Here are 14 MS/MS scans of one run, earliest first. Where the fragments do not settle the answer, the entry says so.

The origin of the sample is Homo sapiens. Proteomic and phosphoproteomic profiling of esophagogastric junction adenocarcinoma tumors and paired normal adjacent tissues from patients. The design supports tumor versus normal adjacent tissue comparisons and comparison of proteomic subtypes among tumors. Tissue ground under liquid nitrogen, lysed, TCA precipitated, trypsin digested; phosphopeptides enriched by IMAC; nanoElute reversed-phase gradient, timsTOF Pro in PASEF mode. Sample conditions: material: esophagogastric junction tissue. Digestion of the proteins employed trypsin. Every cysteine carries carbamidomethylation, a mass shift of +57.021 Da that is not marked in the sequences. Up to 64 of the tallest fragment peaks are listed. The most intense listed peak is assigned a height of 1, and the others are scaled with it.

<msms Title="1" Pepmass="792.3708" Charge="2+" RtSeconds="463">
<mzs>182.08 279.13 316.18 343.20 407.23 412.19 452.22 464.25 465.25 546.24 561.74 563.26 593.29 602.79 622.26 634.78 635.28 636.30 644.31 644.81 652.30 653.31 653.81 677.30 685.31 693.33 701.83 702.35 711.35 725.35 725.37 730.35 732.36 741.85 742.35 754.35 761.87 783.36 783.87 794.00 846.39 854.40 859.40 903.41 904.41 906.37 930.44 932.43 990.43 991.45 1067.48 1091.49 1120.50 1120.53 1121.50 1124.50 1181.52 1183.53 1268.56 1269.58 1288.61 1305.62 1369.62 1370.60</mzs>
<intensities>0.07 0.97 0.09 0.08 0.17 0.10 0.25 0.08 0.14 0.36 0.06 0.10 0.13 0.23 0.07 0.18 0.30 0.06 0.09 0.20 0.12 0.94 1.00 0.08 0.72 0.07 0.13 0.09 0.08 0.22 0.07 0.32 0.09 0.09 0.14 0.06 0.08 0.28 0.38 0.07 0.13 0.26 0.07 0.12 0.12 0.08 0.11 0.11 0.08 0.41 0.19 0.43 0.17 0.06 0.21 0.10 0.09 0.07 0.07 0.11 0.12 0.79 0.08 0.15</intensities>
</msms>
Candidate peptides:
#1 TLTSGGHAEHEGKPY [secure]
Molecular formula: C68H102N20O24
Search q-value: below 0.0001
Species: Homo sapiens
Stretches of unproven order: none
Annotation:
182.08  y1+
279.13  y2+
316.18  b3+
407.23  y3+
452.22  internal HEGK
464.25  y4+
593.29  y5+
634.78  y12++
636.30  b7-H2O+
644.31  b13-H2O++
644.81  b13-NH3++
653.31  b13++
653.81  b13++ isotope
685.31  y13++
693.33  b14-NH3++
701.83  b14++
725.35  b8+
730.35  y6+
741.85  y14++
783.36  prec-H2O++
783.87  prec-NH3++
854.40  b9+
859.40  y7+
930.44  y8+
991.45  b10+
1067.48  y9+
1120.50  b11+
1121.50  b11+ isotope
1124.50  y10+
1181.52  y11+
1268.56  y12+
1288.61  b13-NH3+
1305.62  b13+
1369.62  y13+

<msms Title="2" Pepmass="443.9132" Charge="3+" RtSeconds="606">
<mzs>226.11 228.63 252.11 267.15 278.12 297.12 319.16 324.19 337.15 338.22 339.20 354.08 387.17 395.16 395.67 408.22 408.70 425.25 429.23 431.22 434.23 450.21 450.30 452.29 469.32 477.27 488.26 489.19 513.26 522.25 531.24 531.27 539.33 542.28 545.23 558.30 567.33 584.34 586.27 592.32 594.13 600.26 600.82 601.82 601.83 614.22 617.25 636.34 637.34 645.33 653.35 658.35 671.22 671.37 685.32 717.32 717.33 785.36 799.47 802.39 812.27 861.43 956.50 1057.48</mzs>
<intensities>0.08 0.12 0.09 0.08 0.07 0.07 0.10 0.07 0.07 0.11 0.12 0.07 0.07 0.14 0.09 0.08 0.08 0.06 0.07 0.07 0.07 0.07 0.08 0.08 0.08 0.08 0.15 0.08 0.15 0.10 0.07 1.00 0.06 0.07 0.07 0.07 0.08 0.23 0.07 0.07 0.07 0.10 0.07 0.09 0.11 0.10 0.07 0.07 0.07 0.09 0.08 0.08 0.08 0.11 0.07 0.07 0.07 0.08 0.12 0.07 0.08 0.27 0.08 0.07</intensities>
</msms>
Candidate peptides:
#1 KNILDSKPTAN(deam)K [uncertain]
Annotation:
338.22  b3-H2O+
339.20  b3-NH3+
431.22  y8++
452.29  b4-NH3+
469.32  b4+
513.26  y5-H2O+
531.27  y5+
584.34  b5+
592.32  b11++
653.35  b6-H2O+
671.37  b6+
799.47  b7+
861.43  y8+
956.50  y9-H2O+

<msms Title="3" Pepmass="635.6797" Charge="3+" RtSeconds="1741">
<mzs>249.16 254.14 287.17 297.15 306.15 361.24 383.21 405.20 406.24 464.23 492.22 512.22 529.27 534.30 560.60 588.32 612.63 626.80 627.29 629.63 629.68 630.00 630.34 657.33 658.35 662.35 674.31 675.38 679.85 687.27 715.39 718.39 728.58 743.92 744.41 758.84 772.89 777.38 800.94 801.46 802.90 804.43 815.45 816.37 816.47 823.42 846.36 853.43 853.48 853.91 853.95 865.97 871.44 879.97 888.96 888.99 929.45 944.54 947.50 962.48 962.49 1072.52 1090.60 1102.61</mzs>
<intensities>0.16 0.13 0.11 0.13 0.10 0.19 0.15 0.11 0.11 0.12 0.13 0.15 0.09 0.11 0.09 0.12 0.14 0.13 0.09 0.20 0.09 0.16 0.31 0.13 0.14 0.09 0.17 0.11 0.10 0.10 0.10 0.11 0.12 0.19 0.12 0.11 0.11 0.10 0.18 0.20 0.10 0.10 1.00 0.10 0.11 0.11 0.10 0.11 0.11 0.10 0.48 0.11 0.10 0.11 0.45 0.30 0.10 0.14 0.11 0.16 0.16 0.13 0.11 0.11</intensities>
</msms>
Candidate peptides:
#1 KAAYLQETGKPLDETLK [secure]
Molecular formula: C85H141N21O28
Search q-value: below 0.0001
Species: Homo sapiens
Stretches of unproven order: A3-L5, T8-G9, L12-E14
Annotation:
306.15  internal AAY
361.24  y3+
629.68  prec-H2O+++
630.00  prec-NH3+++
630.34  prec-NH3+++ isotope
658.35  b6-NH3+
675.38  b6+
679.85  y12++
718.39  y6+
772.89  b14++
804.43  b7+
815.45  y7+
823.42  b15++
853.43  y15++
871.44  b16-NH3++
879.97  b16++
888.96  y16++
962.49  b9+
1090.60  b10+

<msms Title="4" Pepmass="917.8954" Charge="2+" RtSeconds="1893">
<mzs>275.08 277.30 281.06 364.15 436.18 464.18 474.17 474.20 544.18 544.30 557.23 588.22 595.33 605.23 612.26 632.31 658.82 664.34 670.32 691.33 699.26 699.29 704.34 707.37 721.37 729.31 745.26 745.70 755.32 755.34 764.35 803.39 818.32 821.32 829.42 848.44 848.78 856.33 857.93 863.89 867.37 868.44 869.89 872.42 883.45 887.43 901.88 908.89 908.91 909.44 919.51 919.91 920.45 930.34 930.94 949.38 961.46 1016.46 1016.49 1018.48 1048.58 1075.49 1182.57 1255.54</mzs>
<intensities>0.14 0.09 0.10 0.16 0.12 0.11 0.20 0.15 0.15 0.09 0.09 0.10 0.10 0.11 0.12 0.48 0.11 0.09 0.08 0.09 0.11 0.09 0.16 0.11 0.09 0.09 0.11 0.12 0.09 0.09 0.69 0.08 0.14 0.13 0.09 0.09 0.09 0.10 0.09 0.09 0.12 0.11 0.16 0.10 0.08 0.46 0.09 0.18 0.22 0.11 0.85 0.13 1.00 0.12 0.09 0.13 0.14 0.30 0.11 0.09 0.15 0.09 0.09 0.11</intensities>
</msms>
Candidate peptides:
#1 CNAQGTWEPSAPVCEK isolated at M+1 [probable]
Molecular formula: C76H116N22O27S2
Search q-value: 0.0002
Species: Homo sapiens
Stretches of unproven order: C1-N2, A3-Q4, G5-W7, P9-A11, P12-K16
Annotation:
275.08  b2+
474.17  b4+
632.31  y5+
818.32  b7+
887.43  y8+
908.89  prec-NH3++
930.34  b8-NH3+
1016.46  y9+

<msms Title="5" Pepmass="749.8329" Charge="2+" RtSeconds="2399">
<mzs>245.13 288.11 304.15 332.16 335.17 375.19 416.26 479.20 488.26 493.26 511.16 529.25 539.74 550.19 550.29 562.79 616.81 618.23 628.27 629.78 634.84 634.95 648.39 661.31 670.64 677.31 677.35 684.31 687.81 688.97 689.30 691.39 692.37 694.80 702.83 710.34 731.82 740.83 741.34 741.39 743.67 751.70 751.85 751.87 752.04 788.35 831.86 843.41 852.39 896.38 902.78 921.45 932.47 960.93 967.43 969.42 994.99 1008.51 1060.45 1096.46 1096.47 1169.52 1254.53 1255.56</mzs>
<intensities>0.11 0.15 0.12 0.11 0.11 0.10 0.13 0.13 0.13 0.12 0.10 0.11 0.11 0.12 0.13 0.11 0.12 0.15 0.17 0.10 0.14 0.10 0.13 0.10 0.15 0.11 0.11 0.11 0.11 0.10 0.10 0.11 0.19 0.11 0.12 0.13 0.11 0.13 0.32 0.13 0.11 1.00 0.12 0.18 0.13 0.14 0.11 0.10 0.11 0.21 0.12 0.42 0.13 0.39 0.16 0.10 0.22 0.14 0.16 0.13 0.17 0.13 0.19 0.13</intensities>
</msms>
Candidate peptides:
#1 MISAEDCEFIQR [secure]
Molecular formula: C62H99N17O22S2
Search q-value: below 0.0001
Species: Homo sapiens
Stretches of unproven order: E8-F9, I10-R12
Annotation:
245.13  b2+
332.16  b3+
416.26  y3+
539.74  y8-H2O++
684.31  y11++
692.37  y5+
740.83  prec-H2O++
741.34  prec-NH3++
852.39  y6+
967.43  y7+
1096.47  y8+
1254.53  y10+

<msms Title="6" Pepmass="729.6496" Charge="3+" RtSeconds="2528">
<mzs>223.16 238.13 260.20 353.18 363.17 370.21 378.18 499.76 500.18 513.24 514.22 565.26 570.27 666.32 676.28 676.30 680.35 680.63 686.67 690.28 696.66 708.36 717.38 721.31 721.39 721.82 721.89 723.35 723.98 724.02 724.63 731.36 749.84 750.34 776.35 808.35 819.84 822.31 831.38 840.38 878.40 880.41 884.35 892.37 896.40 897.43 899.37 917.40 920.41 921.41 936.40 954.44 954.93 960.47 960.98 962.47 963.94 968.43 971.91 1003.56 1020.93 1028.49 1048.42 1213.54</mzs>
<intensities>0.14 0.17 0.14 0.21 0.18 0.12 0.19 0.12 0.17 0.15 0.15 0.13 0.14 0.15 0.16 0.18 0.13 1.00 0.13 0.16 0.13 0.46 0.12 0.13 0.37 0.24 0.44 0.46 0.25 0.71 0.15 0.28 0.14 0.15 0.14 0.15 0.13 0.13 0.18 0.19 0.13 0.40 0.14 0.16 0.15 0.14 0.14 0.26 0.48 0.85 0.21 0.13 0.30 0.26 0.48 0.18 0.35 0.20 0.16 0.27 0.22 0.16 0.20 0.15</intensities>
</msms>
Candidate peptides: none found

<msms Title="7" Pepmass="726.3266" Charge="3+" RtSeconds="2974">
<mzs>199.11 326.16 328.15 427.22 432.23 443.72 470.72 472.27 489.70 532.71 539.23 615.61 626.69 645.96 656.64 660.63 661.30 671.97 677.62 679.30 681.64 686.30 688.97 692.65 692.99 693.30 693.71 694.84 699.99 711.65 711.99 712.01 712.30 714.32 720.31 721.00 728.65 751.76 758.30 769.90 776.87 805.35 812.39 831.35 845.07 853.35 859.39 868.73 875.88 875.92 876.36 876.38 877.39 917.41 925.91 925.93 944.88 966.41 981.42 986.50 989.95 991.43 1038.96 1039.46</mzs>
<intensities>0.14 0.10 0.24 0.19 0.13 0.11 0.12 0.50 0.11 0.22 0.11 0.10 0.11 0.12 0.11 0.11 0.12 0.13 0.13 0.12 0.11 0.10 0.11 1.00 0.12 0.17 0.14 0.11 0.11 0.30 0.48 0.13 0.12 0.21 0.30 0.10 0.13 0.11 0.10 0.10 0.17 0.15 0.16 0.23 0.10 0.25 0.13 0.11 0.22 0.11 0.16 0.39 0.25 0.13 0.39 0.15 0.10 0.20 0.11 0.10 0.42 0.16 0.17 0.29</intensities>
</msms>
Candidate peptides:
#1 TPEVTCVVVDVSHEDPEVK and a calcium ion in place of two protons (+37.947 Da), position not fixed by the fragments [uncertain]
Annotation:
199.11  b2+
328.15  b3+
427.22  b4+
472.27  y4+
489.70  y8++
539.23  y9++
692.65  y18+++
720.31  prec-H2O+++
776.87  b14++
853.35  b15++
875.88  y15++
876.38  y15++ isotope
966.41  b17++
981.42  y17-NH3++
989.95  y17++

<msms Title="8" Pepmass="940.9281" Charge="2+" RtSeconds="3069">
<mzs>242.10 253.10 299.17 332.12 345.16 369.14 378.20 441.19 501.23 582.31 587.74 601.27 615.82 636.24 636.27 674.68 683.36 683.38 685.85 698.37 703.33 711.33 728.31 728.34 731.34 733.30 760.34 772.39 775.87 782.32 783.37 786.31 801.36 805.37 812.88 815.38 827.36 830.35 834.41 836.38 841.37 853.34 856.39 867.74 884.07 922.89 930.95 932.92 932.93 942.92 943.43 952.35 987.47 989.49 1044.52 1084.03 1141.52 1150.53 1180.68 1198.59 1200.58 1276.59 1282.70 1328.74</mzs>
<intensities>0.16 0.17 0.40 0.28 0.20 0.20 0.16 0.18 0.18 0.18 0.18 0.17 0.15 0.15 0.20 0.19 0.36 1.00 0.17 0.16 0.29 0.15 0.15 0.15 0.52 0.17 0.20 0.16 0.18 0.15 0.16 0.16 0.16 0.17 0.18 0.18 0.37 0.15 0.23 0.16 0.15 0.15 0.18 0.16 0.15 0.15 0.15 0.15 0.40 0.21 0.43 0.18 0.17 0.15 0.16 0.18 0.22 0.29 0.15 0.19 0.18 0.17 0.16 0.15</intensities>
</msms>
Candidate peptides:
#1 NLAMEATYINHNFSQQ [outside chance]
Annotation:
299.17  b3+
731.34  b7+
760.34  y6+
827.36  y14++
856.39  y7-H2O+
987.47  y8+
989.49  b9-H2O+
1150.53  y9+

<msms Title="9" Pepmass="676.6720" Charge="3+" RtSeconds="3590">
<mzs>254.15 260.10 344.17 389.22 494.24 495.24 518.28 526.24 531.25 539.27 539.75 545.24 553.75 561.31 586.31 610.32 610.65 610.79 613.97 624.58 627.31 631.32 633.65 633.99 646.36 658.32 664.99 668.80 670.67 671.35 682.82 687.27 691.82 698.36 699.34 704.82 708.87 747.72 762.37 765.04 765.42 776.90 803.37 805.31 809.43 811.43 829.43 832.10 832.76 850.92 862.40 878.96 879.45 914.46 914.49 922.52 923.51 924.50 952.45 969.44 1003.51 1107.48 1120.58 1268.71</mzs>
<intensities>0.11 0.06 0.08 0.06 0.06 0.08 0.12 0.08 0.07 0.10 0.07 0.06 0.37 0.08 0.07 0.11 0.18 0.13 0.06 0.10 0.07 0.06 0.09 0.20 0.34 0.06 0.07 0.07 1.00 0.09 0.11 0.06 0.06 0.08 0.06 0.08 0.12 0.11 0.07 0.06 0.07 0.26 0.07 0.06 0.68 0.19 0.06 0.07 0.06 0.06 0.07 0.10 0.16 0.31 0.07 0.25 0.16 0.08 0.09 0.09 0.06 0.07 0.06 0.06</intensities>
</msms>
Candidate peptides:
#1 EAAGFHLNEHLYNMIIR [probable]
Molecular formula: C91H138N26O25S
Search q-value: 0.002
Species: Homo sapiens
Stretches of unproven order: E1-A2, G4-F5, H6-E9, N13-R17
Annotation:
494.24  internal HLNE
545.24  b10-NH3++
553.75  b10++
646.36  y5+
670.67  prec-H2O+++
682.82  b12-H2O++
691.82  b12++
776.90  y12++
809.43  y6+
862.40  b15-NH3++
878.96  y14++
914.46  y15++
922.52  y7+
969.44  b9+

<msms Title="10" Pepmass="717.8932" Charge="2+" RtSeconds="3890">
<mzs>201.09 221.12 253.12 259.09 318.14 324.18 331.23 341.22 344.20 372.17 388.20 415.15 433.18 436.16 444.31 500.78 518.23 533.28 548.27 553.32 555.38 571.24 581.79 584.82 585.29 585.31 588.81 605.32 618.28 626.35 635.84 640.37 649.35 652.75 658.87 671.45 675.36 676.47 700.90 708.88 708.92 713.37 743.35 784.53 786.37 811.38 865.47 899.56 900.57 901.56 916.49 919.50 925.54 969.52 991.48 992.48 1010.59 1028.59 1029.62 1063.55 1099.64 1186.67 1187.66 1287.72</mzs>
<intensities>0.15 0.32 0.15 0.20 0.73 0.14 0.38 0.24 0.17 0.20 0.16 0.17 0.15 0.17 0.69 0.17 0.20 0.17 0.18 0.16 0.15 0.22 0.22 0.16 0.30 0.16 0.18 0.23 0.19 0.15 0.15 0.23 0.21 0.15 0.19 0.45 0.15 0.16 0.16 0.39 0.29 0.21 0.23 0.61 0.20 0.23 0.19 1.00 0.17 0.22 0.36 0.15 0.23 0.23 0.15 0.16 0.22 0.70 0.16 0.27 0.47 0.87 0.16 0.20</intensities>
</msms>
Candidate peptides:
#1 FTSAEDLNLLIAK [secure]
Molecular formula: C65H107N15O21
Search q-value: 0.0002
Species: Homo sapiens
Stretches of unproven order: N8-L9, I11-K13
Annotation:
201.09  internal AE
318.14  b3-H2O+
331.23  y3+
341.22  internal LNL
444.31  y4+
518.23  b5-H2O+
584.82  y11-H2O++
585.31  y11-NH3++
635.84  y12-NH3++
671.45  y6+
708.88  prec-H2O++
784.53  y7+
899.56  y8+
991.48  b9+
992.48  b9+ isotope
1010.59  y9-H2O+
1028.59  y9+
1099.64  y10+
1186.67  y11+
1287.72  y12+

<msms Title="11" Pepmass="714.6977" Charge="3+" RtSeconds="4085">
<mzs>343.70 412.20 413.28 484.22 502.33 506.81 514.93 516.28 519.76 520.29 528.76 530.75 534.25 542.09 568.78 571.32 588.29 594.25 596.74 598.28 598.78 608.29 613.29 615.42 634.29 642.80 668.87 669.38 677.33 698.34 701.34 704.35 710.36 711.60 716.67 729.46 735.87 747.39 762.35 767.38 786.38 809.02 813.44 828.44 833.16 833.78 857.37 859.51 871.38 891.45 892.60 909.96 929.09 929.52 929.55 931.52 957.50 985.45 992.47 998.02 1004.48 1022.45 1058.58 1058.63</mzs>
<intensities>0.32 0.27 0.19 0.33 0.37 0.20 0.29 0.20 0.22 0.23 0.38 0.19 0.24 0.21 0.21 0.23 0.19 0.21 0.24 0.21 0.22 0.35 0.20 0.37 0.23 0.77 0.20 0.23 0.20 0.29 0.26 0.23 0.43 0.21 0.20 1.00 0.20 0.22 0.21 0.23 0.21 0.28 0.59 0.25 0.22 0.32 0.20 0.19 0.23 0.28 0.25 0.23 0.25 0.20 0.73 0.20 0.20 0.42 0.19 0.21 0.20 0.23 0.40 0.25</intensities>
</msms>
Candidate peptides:
#1 W(diox)FHPNITGVEAENLLLTR [outside chance]
Annotation:
484.22  b8-H2O++
534.25  b9-NH3++
598.28  b10-H2O++
598.78  b10-NH3++
615.42  y5+
634.29  b11-NH3++
642.80  b11++
729.46  y6+
985.45  b8+
1058.58  y9+

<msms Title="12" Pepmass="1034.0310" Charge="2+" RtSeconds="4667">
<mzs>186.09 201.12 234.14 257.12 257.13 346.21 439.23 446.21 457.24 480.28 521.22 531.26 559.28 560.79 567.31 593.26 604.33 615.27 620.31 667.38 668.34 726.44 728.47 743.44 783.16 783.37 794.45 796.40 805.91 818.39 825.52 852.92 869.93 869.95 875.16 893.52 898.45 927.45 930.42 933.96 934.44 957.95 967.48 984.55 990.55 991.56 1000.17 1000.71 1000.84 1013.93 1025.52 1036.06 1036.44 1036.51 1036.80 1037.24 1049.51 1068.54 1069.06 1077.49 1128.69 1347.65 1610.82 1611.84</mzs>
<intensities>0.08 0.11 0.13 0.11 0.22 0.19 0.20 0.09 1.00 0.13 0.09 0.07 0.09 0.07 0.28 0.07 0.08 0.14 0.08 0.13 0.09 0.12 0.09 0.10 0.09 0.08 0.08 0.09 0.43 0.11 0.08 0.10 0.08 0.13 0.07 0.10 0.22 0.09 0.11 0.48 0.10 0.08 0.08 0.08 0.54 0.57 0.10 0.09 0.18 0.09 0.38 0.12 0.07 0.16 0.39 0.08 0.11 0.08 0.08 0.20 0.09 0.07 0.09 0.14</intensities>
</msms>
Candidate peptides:
#1 SIAGQPNDFFPVQVSFVSK [secure]
Molecular formula: C96H143N23O28
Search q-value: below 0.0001
Species: Homo sapiens
Stretches of unproven order: S1-I2, P6-N7, Q13-V14, F16-V17, S18-K19
Annotation:
186.09  internal GQ
201.12  b2+
234.14  y2+
257.12  internal AGQ
439.23  b5-H2O+
457.24  b5+
480.28  y4+
567.31  y5+
668.34  b7+
783.37  b8+
794.45  y7+
805.91  y14++
869.95  y15++
893.52  y8+
898.45  y16++
930.42  b9+
933.96  y17++
990.55  y9+
991.56  y9+ isotope
1025.52  prec-NH3++
1077.49  b10+
1610.82  y14+
1611.84  y14+ isotope

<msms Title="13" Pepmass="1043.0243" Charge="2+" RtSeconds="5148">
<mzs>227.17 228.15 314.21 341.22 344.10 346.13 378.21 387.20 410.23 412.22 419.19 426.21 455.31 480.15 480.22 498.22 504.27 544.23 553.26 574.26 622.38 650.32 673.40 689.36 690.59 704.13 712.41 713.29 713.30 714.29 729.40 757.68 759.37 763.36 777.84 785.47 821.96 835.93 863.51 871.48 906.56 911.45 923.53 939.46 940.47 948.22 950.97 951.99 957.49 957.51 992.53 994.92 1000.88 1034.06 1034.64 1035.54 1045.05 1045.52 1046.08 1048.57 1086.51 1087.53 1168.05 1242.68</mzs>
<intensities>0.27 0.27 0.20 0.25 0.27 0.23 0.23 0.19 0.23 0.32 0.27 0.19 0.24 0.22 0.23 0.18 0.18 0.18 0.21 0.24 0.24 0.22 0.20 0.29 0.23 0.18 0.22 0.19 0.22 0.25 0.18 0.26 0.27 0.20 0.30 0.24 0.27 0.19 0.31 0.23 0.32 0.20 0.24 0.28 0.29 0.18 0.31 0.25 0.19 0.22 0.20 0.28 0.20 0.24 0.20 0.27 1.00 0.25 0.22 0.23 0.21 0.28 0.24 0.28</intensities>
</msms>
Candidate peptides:
#1 LNLLCSNALFIICGFDSK [favoured]
Annotation:
341.22  b3+
553.26  y5+
713.29  y6+
939.46  y8+
1086.51  y9+

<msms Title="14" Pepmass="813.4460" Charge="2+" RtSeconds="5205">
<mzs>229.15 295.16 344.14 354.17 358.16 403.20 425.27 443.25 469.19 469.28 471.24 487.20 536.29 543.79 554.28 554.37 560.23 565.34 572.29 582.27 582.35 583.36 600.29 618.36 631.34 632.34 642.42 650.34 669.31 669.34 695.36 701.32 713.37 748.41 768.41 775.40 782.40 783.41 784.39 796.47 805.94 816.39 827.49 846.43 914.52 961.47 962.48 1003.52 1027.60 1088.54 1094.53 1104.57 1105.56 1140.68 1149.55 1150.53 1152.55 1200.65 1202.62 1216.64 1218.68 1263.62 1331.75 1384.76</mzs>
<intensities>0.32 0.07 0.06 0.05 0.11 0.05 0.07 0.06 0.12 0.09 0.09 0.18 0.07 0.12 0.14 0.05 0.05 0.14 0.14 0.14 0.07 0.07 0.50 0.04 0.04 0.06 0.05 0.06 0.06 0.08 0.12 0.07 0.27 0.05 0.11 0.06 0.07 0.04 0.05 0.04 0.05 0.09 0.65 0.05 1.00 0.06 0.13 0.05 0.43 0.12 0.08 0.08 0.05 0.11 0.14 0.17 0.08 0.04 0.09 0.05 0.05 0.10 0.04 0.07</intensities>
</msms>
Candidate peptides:
#1 GAILNISSGSGMLPVPL [favoured]
Annotation:
229.15  y2+
425.27  y4+
469.28  b5+
554.37  a6+
565.34  b6-NH3+
582.35  b6+
1088.54  b12+
1384.76  y14+